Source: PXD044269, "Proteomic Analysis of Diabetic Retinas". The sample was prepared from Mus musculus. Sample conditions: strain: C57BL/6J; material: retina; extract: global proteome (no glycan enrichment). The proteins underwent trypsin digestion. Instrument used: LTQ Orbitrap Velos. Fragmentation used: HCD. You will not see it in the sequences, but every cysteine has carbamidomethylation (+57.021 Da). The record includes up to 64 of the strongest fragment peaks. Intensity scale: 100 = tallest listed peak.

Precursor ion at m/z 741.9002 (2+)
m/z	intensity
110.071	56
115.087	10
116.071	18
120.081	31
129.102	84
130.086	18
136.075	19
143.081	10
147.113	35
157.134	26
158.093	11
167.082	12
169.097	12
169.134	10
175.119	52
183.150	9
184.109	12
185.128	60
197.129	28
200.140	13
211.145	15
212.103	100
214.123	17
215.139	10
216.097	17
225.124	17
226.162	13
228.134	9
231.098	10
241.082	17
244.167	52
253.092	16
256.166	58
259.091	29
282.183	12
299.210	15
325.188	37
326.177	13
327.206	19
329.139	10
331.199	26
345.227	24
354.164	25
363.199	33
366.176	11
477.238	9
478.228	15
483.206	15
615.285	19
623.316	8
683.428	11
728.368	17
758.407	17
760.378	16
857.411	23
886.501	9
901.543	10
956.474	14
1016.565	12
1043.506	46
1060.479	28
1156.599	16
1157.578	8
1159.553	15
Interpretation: LAAALSVELHDTSR
Assignment confidence: very high, 99%
Mods: none; Molecular formula: C63H107N19O22; Mass error: +1.4 ppm; Share of listed intensity explained: 34%; Bonds covered: 11 of 13; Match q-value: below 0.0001; Order taken from the database: L1-A2, T12-S13
Peak labels: y1+ 175.119, y3+ 363.199, y4+ 478.228, y5+ 615.285, y6+ 728.368, y7+ 857.411, y8+ 956.474, y9+ 1043.506, y10+ 1156.599, b2+ 185.128, b3+ 256.166, b4+ 327.206, y1-NH3+ 158.093, a2+ 157.134, a4+ 299.210, internal LHD 366.176, H immonium 110.071